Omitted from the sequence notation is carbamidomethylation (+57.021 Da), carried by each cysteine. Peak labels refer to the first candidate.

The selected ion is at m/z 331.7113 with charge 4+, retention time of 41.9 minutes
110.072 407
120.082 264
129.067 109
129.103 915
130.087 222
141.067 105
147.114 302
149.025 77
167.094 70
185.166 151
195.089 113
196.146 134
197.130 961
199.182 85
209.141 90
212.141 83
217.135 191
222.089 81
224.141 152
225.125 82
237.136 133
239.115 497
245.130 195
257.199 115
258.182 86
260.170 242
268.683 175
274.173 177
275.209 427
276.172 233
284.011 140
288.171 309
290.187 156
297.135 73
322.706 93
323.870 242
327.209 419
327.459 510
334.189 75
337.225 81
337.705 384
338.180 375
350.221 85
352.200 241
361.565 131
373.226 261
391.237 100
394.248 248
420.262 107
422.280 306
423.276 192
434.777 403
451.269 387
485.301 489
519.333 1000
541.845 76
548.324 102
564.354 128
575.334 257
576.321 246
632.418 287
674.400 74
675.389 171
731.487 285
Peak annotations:
mz,ion
147.114,y_1+ +K
275.209,y_2+ +K
422.280,y_3+ +F
519.333,y_4+ +P
260.170,y_4++
632.418,y_5+ +L
731.487,y_6+ +V
434.777,y_7++ +H
290.187,y_7+++
485.301,y_8++ +T
323.870,y_8+++
541.845,y_9++ +I
361.565,y_9+++
129.103,y_1-H2O+
130.087,y_1-NH3+
257.199,y_2-H2O+
258.182,y_2-NH3+
224.141,b_2-H2O+
225.125,b_2-NH3+
337.225,b_3-H2O+
575.334,b_5-H2O+
576.321,b_5-NH3+
288.171,b_5-H2O++
674.400,b_6-H2O+
675.389,b_6-NH3+
337.705,b_6-H2O++
394.248,b_7-H2O++
327.209,parent-H2O++++
209.141,int HV-CO
217.135,int PF-CO
237.136,int HV
239.115,int TH
245.130,int PF
276.172,int FK
334.189,int ITH-H2O
350.221,int HVL
352.200,int ITH
373.226,int PFK
451.269,int ITHV
110.072,imm. H
120.082,imm. F
327.459,parent-H2O++++ M+1
Interpretation: QLITHVLPFKK
Match confidence: 0.99
PTMs: none | Formula: C64H106N16O14 | Theoretical neutral mass: 1322.8074 Da | Mass error: +6.5 ppm | Backbone bonds with an ion: 9 of 10 | Precursor neutral mass: 1322.816 Da

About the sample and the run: Material from Homo sapiens was analysed. Fragmented using HCD.